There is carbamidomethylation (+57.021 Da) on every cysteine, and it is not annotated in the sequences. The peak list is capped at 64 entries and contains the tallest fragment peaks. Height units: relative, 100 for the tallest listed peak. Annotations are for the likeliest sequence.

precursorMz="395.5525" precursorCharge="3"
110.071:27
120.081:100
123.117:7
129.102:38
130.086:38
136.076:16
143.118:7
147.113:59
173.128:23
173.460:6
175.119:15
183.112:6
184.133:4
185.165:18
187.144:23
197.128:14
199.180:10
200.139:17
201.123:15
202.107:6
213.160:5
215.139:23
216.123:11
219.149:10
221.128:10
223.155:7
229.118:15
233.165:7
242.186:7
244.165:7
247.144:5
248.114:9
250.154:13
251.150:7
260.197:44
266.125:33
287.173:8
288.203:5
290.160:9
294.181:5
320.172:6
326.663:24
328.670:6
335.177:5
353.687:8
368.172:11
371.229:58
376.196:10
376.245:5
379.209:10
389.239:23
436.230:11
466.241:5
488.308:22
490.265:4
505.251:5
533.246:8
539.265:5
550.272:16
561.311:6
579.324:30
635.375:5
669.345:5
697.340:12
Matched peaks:
147.113 y1
260.197 y2
389.239 y3
488.308 y4
635.375 y5
266.125 b3
379.209 b4
436.230 b5
550.272 b6
697.340 b7
129.102 y1-H2O
130.086 y1-NH3
242.186 y2-H2O
371.229 y3-H2O
248.114 b3-H2O
533.246 b6-NH3
669.345 a7
201.123 int(VE-CO)
219.149 int(FV-CO)
223.155 int(HI-CO)
229.118 int(VE)
247.144 int(FV)
251.150 int(HI)
110.071 imm. H
120.081 imm. F
Rank 1: GAHIGNFVEIK (near certain, 99%)
Modified residues: none
Elemental formula: C54H85N15O15
Explained intensity: 59%
Precursor neutral mass: 1183.636 Da

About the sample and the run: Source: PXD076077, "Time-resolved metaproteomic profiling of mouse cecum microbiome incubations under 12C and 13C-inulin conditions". Proteolysis was carried out with trypsin. The spectra come from Orbitrap Fusion, and fragmentation was by HCD.